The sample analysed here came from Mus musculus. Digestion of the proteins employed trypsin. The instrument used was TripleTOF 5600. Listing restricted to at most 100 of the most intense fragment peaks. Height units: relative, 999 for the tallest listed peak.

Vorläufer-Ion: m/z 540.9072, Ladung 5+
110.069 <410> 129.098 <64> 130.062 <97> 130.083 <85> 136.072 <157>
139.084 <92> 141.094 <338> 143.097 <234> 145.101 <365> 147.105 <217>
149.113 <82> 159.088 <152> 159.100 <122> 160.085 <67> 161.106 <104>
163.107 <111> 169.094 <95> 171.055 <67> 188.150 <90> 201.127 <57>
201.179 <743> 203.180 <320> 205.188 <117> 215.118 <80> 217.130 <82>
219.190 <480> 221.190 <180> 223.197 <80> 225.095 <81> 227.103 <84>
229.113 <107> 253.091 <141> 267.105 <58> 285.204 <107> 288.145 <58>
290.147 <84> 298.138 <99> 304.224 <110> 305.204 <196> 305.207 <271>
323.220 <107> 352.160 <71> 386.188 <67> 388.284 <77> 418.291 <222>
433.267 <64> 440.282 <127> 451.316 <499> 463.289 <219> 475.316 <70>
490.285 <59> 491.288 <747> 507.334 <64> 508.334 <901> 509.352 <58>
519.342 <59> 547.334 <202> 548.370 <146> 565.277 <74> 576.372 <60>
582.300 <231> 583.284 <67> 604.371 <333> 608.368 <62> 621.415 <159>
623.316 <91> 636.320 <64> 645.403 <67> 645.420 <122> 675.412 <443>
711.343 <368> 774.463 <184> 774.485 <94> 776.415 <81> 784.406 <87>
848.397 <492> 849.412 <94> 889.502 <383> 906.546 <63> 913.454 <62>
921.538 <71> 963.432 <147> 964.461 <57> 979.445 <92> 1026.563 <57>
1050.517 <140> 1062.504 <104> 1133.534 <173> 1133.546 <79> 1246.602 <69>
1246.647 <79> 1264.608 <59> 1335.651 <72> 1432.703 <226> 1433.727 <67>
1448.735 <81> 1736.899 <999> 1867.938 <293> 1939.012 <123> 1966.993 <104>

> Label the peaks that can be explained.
{"451.316": "y1 +K(+304.21)", "508.334": "y2 +G", "621.415": "y3 +L", "491.288": "b1 +(+304.21)-W", "604.371": "b2 +L", "675.412": "b3 +A", "774.485": "b4 +V", "889.502": "b5 +D", "1026.563": "b6 +H", "1736.899": "b12", "1867.938": "b13 +M", "623.316": "b13^3+", "1966.993": "b14 +V", "463.289": "a1", "576.372": "a2", "1939.012": "a14", "352.160": "int(VDH)", "110.069": "immonium H", "159.088": "immonium W"}

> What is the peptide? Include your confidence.
(+304.21)-WLAVDHENVRPDMVLLGK(+304.21), probability 0.99